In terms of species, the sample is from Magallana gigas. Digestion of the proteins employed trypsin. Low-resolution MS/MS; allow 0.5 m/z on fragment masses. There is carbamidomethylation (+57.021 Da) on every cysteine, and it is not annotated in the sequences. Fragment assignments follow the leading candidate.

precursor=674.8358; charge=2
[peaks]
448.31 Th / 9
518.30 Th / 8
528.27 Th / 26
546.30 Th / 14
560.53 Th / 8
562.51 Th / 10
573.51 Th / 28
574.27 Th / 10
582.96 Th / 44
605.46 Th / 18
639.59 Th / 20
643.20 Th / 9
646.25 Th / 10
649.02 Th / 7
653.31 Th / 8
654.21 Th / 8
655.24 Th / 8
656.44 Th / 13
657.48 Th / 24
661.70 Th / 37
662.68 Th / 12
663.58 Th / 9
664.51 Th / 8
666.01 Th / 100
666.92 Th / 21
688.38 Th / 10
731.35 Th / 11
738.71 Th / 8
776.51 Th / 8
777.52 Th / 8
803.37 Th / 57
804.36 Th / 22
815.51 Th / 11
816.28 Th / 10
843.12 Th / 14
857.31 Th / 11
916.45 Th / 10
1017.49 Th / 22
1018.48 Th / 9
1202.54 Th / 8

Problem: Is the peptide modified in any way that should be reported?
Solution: Yes. What should be reported: oxidation on M3.

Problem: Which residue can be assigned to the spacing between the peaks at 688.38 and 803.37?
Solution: It works out to 114.99, which fits aspartate (D) (residue mass 115.03).

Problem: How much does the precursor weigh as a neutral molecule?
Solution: The value is 1347.657 Da, the product of (m/z − 1.00728) and 2.

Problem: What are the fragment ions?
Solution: y6 (688.38); y7 (803.37); y8 (916.45); y9 (1017.49); y10²⁺ (582.96); y11²⁺ (639.59); b5 (546.30); b7 (776.51); b11 (1202.54); b5-H2O (528.27); a5 (518.30); prec-H2O²⁺ (666.01); y7 13C (804.36); y9 13C (1018.48)

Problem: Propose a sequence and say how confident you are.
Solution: AIM[+15.9949]TLDDPSEIK
Reliability: 99%
Alternatives: none

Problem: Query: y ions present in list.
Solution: y6, y7, y8, y9, y10 and y11.

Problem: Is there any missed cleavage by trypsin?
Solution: No.

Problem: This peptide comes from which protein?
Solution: Enolase 4 (CGI_10020230, K1R4Q0), residues 750 to 761.

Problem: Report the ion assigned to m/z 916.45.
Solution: m/z 916.45 is due to y8, that is, the last 8 residues (LDDPSEIK), charge 1+.